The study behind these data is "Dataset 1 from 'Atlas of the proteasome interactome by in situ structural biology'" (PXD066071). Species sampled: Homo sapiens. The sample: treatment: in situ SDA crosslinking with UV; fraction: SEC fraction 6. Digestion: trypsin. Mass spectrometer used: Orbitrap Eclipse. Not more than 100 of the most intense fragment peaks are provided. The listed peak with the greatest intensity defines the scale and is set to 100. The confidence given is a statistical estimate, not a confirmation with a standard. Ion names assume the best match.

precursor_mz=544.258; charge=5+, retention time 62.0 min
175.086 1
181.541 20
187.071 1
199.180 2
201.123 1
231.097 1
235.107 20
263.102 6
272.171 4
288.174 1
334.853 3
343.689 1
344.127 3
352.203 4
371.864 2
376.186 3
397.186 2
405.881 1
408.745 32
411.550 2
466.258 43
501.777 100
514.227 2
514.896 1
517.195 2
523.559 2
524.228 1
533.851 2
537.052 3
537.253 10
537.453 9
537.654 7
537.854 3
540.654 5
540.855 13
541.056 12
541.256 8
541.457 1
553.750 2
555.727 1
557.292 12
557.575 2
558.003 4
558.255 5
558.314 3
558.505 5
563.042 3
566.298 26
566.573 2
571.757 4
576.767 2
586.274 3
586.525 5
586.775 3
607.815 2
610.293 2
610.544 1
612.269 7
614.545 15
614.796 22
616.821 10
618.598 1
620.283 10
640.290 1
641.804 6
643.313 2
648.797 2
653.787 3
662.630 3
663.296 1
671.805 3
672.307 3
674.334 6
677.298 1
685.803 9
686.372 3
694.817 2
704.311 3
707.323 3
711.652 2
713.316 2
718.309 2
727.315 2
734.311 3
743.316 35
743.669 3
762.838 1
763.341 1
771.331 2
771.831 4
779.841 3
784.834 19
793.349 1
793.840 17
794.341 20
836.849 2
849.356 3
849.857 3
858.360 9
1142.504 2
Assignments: -
Best candidate: unidentified